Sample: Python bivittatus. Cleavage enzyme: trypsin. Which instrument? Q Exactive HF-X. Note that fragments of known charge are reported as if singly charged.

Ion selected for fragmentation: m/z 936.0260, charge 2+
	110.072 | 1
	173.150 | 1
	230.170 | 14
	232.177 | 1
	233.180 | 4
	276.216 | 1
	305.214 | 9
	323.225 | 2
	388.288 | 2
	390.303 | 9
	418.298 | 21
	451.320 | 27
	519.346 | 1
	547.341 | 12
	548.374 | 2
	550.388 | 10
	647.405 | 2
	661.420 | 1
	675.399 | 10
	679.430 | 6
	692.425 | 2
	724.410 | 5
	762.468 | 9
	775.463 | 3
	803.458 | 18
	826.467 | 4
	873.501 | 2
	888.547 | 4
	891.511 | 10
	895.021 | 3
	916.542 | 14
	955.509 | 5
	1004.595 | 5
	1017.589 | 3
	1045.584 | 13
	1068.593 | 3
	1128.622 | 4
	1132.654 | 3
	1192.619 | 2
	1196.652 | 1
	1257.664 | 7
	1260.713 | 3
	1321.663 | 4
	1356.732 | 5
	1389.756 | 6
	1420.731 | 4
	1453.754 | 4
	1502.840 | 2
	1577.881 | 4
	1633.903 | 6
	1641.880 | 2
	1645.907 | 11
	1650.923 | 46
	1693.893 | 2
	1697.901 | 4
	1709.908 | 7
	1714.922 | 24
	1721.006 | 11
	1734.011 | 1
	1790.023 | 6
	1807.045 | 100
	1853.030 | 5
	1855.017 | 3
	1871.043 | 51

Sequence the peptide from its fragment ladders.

Neutral mass 1870.037 Da (precursor m/z 936.0260, 2+).

Start at 19.018 (water plus a proton) and follow the y series from the C-terminus:
y1 451.320: +432.302 = K(+304.21)
y2 550.388: +99.068 = V
y3 679.430: +129.042 = E
y4 826.467: +147.037 = M(+15.99)
y5 955.509: +129.042 = E
y6 1068.593: +113.084 = L/I
y7 1196.652: +128.059 = Q
y9 1453.754: +257.102 = a gap that could be A + W, or C(+57.02) + P, or E + Q
Mass difference, last y ion to MH+: 417.29 = L/I with the terminal +304.21

Reading from the N-terminal end, the b series starts at a proton (1.007):
b1 418.298: +417.291 = L/I with the terminal +304.21
b2 547.341: +129.043 = E
b3 675.399: +128.058 = Q
b4 803.458: +128.059 = Q
b5 916.542: +113.084 = L/I
b6 1045.584: +129.042 = E
b7 1192.619: +147.035 = M(+15.99)
b8 1321.663: +129.044 = E
b9 1420.731: +99.068 = V
Last b -> MH+ - H2O (whole peptide): 432.30 = K(+304.21)

It matches (+304.21)-IEQQIEM(+15.99)EVK(+304.21), which is 1870.037 Da by calculation. The ladders do not distinguish L from I.

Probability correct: 99%
Peak labels: parent 1871.043, y1 451.320, b1 418.298, b4 803.458, b5 916.542, b6 1045.584, b2 547.341, y2 550.388, b3 675.399, y5-CH4SO 891.511, cleaved tag 305.214, y4-CH4SO 762.468, a1 390.303, b8-CH4SO 1257.664, y9-CH4SO 1389.756, y3 679.430, b9-CH4SO 1356.732, y6-CH4SO 1004.595, y5 955.509, b9 1420.731, b8 1321.663, b7-CH4SO 1128.622, y4 826.467, y9 1453.754, a5 888.547, y7-CH4SO 1132.654, y6 1068.593, a4 775.463, y8-CH4SO 1260.713, a6 1017.589, b7 1192.619, a3 647.405, y7 1196.652, y3-H2O 661.420, a2 519.346